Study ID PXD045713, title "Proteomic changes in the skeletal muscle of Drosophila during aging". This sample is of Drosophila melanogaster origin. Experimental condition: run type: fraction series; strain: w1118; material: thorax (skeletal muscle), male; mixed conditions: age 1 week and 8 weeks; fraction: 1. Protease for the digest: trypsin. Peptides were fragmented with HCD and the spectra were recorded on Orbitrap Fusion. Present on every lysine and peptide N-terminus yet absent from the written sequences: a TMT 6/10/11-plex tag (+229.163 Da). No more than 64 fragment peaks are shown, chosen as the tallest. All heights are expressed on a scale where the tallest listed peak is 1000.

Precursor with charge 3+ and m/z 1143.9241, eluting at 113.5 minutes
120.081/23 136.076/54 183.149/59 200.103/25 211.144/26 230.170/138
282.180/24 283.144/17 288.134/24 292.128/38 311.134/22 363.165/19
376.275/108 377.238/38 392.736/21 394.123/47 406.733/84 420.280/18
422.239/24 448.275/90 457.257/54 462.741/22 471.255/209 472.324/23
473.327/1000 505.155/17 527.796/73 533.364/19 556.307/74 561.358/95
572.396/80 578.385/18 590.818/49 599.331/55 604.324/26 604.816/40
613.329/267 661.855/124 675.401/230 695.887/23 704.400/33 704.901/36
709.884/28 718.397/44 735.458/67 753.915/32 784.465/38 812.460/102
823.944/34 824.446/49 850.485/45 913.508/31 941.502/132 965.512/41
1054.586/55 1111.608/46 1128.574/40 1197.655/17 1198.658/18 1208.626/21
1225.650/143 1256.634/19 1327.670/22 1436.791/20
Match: FAINHELGNPIAGTFYQAQYDDYVPK - firm
Theoretical neutral mass: 3428.7447 Da | Mass error: +1.7 ppm | Explained intensity: 90% | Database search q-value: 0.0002 | From protein: GH14494p (Dmel\CG17919, Q9VI09) | Location: 169-194 | Protein's organism: Drosophila melanogaster | Neutral mass: 3428.750 Da
Identified fragments:
ion	m/z
immonium F	120.081
immonium Y	136.076
int. PI-28	183.149
int. QA	200.103
int. PI	211.144
tag ion	230.170
int. PIA	282.180
int. YQ	292.128
int. YQA	363.165
y1	376.275
b1	377.238
int. YDD	394.123
b5^2	406.733
a2	420.280
b2	448.275
b6-17^2	462.741
b6^2	471.255
y2	473.327
b7^2	527.796
a3	533.364
b8^2	556.307
b3	561.358
y3	572.396
b9-18^2	604.324
b9-17^2	604.816
b9^2	613.329
b10^2	661.855
b4	675.401
b11-17^2	709.884
b11^2	718.397
y4	735.458
b12^2	753.915
a5	784.465
b5	812.460
b14-18^2	823.944
b14-18^2 M+1	824.446
y5	850.485
a6	913.508
b6	941.502
y6	965.512
b7	1054.586
b8	1111.608
y7	1128.574
a9	1197.655
a9 M+1	1198.658
b9-17	1208.626
b9	1225.650
y8	1256.634
y9	1327.670